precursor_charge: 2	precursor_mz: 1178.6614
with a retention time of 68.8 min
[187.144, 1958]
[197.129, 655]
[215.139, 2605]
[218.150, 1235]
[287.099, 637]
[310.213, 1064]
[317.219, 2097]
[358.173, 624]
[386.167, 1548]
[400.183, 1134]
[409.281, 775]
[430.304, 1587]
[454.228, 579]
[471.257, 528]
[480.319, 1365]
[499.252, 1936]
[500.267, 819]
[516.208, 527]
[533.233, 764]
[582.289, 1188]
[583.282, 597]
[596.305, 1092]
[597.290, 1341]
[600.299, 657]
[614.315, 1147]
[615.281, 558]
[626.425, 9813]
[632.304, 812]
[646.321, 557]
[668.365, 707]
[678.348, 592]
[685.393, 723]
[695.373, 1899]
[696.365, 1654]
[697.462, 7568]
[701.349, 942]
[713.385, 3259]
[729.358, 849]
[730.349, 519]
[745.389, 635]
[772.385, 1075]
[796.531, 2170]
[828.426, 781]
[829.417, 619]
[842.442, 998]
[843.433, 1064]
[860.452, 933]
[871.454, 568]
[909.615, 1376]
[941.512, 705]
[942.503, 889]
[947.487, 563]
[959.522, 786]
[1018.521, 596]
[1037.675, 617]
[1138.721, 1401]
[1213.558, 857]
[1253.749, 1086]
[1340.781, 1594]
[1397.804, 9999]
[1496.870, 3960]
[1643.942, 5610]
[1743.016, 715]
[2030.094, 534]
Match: TIIGDNVFVGSDTQLVAPVIVAK (99%)
Modifications: none
Molecular formula: C107H178N26O33
Calculated monoisotopic mass: 2355.3050 Da
Cleavages seen: 17 of 22
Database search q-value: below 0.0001
From protein: Bifunctional protein GlmU (glmU, Q7NA96)
Taxon: Photorhabdus laumondii
Order taken from the database: T1-I2, I3-D5, P18-V19, A22-K23
What each peak is: 218.150 = y_2, 317.219 = y_3, 430.304 = y_4, 626.425 = y_6, 697.462 = y_7, 796.531 = y_8, 909.615 = y_9, 1037.675 = y_10, 1138.721 = y_11, 1253.749 = y_12, 1340.781 = y_13, 1397.804 = y_14, 1496.870 = y_15, 1643.942 = y_16, 1743.016 = y_17, 215.139 = b_2, 500.267 = b_5, 614.315 = b_6, 713.385 = b_7, 860.452 = b_8, 959.522 = b_9, 197.129 = b_2-H2O, 310.213 = b_3-H2O, 596.305 = b_6-H2O, 597.290 = b_6-NH3, 695.373 = b_7-H2O, 842.442 = b_8-H2O, 843.433 = b_8-NH3, 941.512 = b_9-H2O, 942.503 = b_9-NH3, 187.144 = a_2, 685.393 = a_7, 287.099 = int(GDN), 386.167 = int(GDNV), 400.183 = int(IGDN), 409.281 = int(PVIV), 480.319 = int(PVIVA), 696.365 = b_7-H2O isotope

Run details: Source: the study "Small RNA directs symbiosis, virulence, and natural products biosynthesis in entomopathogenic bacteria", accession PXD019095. The origin of the sample is Photorhabdus laumondii. The protein sample was treated with trypsin for digestion. MS used: Q Exactive.